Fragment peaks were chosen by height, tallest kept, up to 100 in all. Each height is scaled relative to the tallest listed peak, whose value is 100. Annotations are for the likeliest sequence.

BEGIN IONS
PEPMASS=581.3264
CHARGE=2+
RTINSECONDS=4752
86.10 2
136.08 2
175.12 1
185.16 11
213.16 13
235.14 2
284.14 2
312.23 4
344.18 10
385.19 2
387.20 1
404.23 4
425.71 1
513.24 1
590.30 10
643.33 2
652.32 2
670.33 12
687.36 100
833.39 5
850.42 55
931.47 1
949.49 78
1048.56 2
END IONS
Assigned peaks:
  175.12 y(1)
  404.23 y(3)
  590.30 y(4)
  687.36 y(5)
  344.18 y(5)^2
  850.42 y(6)
  425.71 y(6)^2
  949.49 y(7)
  1048.56 y(8)
  213.16 b(2)
  312.23 b(3)
  387.20 y(3)-17
  670.33 y(5)-17
  833.39 y(6)-17
  185.16 a(2)
  284.14 internal PW
  385.19 internal PWT
  513.24 internal PWTQ
  86.10 imm(L/I)
  136.08 imm(Y)
Hits: {"LVVYPWTQR": "99%"}
Mods: none | Chemical formula: C56H84N14O13 | Theoretical neutral mass: 1160.6342 Da | Matched intensity: 98% | Bonds covered: 7 of 8 | Termini: one end was not made by the enzyme

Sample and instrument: The sample was prepared from Mus musculus. Recorded for this sample: strain: CBB6F1; material: mandible (dentary); genotype: wild type; treatment: post-mortem at 21 °C; time: 24 h post-mortem. The protein sample was treated with trypsin for digestion. Instrument for these spectra: Q Exactive.